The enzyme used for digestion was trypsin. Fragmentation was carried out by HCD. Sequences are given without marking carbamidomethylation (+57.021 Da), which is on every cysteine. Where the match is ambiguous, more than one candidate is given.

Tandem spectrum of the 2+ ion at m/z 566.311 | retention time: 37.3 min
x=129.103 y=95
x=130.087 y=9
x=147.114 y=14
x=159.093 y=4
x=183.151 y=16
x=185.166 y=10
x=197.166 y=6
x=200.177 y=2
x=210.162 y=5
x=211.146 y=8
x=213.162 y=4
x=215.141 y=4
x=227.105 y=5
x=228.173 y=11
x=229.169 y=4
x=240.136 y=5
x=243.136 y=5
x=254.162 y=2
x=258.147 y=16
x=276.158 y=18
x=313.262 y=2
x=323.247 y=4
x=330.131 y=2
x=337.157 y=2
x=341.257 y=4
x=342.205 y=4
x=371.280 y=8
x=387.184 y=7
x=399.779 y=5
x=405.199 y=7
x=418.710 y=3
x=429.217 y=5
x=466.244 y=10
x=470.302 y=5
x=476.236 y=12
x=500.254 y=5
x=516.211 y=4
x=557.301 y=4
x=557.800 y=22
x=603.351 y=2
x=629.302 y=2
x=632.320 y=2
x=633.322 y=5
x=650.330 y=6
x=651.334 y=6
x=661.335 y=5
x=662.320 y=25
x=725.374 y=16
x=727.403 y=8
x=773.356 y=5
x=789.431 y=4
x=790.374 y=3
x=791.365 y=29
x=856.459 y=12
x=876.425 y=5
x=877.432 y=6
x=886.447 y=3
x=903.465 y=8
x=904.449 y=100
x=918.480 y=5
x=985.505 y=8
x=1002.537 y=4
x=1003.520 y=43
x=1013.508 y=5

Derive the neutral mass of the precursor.
1130.607 Da, calculated as (m/z − 1.00728) × 2.

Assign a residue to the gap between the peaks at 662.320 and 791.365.
The residue mass of glutamate (E) is 129.043, which matches the gap of 129.045.

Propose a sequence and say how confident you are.
KVLEWAQ[Deamidated]EK, 0.99

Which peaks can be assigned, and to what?
y1 = 147.114 | y2 = 276.158 | y3 = 405.199 | y4 = 476.236 | y5 = 662.320 | y6 = 791.365 | y7 = 904.449 | y8 = 1003.520 | b2 = 228.173 | b3 = 341.257 | b4 = 470.302 | b7 = 856.459 | b8 = 985.505 | y1-H2O = 129.103 | y1-NH3 = 130.087 | y2-H2O = 258.147 | y6-H2O = 773.356 | y7-H2O = 886.447 | b2-H2O = 210.162 | b2-NH3 = 211.146 | b3-H2O = 323.247 | a2 = 200.177 | a3 = 313.262 | prec-H2O++ = 557.301 | prec-NH3++ = 557.800 | VL-CO internal = 185.166 | VL internal = 213.162 | LE-CO internal = 215.141 | LE internal = 243.136 | AQ[Deamidated]E internal = 330.131 | VLE internal = 342.205 | LEW internal = 429.217 | LEWA internal = 500.254 | EWAQ[Deamidated] internal = 516.211 | immonium W = 159.093

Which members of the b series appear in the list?
b2, b3, b4, b7 and b8.

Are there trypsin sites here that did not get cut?
Count: 1. Location: after K1.

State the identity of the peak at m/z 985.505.
The ion at m/z 985.505 is b8, corresponding to the first 8 residues (KVLEWAQE), charge 1+.